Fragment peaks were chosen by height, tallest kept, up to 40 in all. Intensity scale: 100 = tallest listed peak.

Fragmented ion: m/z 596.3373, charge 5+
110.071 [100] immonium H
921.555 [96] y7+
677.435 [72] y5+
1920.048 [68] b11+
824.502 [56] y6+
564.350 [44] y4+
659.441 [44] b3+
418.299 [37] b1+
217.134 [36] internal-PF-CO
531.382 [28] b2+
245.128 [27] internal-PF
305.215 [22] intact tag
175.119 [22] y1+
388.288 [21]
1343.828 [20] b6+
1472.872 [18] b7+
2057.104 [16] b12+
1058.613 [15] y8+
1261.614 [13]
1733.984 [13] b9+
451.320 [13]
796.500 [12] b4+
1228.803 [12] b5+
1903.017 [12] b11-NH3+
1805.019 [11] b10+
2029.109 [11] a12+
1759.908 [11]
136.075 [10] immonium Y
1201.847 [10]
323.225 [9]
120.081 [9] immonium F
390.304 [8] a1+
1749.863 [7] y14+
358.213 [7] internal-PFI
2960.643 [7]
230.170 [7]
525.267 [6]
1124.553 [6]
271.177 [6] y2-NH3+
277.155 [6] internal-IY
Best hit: [TMTpro]-ILQHK[TMTpro]DEFNADHPFIYIIR (confidence 99%)
Mods: a TMTpro tag on the N-terminus and a TMTpro tag on K5; Molecular formula: C127[13C]14H215N31[15N]4O35; Calculated monoisotopic mass: 2976.6471 Da; Precursor error: +1.0 ppm; Bond coverage: 15 of 18; Taxon: Mus musculus; Order not fixed by the main ion series: F8-N9, Y16-I18

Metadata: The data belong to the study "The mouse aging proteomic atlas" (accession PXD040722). Source organism: Mus musculus. Recorded for this sample: strain: C57BL/6J; genotype: wild type; mixed in run: ages 6, 15, 24 and 30 months. Protein digestion was performed with trypsin. MS used: Orbitrap Fusion Lumos.